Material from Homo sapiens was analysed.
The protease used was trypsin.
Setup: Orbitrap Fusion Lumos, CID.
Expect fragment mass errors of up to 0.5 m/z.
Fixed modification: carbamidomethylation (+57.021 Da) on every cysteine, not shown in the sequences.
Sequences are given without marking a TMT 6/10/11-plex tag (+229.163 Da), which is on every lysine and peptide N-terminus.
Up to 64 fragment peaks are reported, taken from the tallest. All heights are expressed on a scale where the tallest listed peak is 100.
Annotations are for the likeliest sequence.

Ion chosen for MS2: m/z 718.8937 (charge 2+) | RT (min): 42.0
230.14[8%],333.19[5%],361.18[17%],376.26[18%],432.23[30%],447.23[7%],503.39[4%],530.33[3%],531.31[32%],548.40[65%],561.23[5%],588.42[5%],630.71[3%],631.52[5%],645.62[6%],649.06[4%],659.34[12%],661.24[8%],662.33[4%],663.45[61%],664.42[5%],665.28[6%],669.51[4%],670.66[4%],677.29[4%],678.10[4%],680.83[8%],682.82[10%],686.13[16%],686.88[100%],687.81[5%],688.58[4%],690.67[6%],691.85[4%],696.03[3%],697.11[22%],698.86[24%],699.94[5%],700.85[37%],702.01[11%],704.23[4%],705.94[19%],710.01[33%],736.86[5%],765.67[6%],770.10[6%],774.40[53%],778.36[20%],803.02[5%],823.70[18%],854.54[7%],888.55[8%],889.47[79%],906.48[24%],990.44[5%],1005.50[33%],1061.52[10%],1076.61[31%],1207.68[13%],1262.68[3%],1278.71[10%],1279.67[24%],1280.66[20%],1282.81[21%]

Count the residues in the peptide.
Length: 9 residues.

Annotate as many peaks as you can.
376.26 (y(1)+ +K), 447.23 (y(2)+ +A), 548.40 (y(3)+ +T), 663.45 (y(4)+ +D), 778.36 (y(5)+ +D), 906.48 (y(6)+ +Q), 1005.50 (y(7)+ +V), 1076.61 (y(8)+ +A), 361.18 (b(1)+ +M), 432.23 (b(2)+ +A), 531.31 (b(3)+ +V), 659.34 (b(4)+ +Q), 774.40 (b(5)+ +D), 889.47 (b(6)+ +D), 990.44 (b(7)+ +T), 1061.52 (b(8)+ +A), 530.33 (y(3)-H2O+), 888.55 (y(6)-H2O+), 333.19 (a(1)+), 710.01 (p-H2O++), 664.42 (y(4)+ 13C)

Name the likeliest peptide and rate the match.
#1 MAVQDDTAK - 0.99

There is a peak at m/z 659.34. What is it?
The m/z 659.34 peak is b(4)+, meaning the first 4 residues (MAVQ), charge 1+.

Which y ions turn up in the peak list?
y1, y2, y3, y4, y5, y6, y7 and y8.